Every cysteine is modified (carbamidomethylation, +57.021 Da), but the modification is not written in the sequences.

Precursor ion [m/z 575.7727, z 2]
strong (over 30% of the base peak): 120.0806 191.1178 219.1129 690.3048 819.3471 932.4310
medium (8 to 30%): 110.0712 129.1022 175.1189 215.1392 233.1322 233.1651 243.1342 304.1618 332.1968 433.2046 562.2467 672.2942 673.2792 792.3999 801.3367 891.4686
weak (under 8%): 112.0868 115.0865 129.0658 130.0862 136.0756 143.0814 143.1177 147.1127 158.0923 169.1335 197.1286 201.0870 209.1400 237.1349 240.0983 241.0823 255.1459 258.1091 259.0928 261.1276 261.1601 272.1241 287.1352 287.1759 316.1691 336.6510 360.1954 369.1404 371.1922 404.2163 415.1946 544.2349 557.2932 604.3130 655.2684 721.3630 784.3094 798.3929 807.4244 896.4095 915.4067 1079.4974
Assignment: AFLEQEEER
Match confidence: 99%
PTMs: none
Elemental formula: C49H75N13O19
Explained intensity: 83%
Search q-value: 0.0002
Neutral mass: 1149.531 Da
Cleavage: one end was not made by the enzyme
Residues whose order the peaks leave open: none
Ion assignments: Imm-R-NH3 at 112.0868 | Imm-F at 120.0806 | y_1-NH3 at 158.0923 | y_1 at 175.1189 | a_2 at 191.1178 | internal LE-CO at 215.1392 | b_2 at 219.1129 | internal FL-CO at 233.1651 | internal EQ-H2O at 240.0983 | internal EE-H2O at 241.0823 | internal LE at 243.1342 | internal EQ at 258.1091 | internal EE at 259.0928 | internal FL at 261.1601 | y_2-NH3 at 287.1352 | y_2 at 304.1618 | b_3 at 332.1968 | y_5-H2O²⁺ at 336.6510 | internal LEQ at 371.1922 | y_3-H2O at 415.1946 | y_3 at 433.2046 | y_4-H2O at 544.2349 | y_4 at 562.2467 | y_5-H2O at 672.2942 | y_5-NH3 at 673.2792 | y_5 at 690.3048 | y_6-H2O at 801.3367 | y_6 at 819.3471 | y_7-NH3 at 915.4067 | y_7 at 932.4310 | y_8 at 1079.4974

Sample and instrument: The enzyme used for digestion was trypsin. Fragmentation was carried out by HCD, with Orbitrap Exploris 480 as the instrument.